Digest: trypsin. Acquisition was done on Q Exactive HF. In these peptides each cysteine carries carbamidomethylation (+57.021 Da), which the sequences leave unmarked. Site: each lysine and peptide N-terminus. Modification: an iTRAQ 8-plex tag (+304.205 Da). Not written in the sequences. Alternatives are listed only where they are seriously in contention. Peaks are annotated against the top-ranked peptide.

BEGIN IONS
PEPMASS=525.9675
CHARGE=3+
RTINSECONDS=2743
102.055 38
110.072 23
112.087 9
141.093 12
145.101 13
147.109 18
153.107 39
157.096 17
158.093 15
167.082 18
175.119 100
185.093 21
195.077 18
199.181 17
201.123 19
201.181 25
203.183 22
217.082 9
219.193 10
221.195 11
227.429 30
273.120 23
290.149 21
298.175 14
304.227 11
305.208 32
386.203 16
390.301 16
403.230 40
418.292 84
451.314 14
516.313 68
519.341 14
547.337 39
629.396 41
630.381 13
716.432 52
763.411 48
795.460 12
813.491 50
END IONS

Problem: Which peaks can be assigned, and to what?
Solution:
  102.055 immonium E
  112.087 immonium R-NH3
  157.096 int(PS-CO)
  158.093 y1-NH3
  167.082 int(PS-H2O)
  175.119 y1
  185.093 int(PS)
  201.123 int(SI)
  217.082 int(TD)
  273.120 y2-NH3
  290.149 y2
  298.175 int(PSI)
  386.203 y3-NH3
  390.301 a1
  403.230 y3
  418.292 b1
  516.313 y4
  519.341 a2
  547.337 b2
  629.396 y5
  630.381 b3-H2O
  716.432 y6
  763.411 b4
  795.460 y7-H2O
  813.491 y7

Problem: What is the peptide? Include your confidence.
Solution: LETDPSIIIDR (firm, 99%)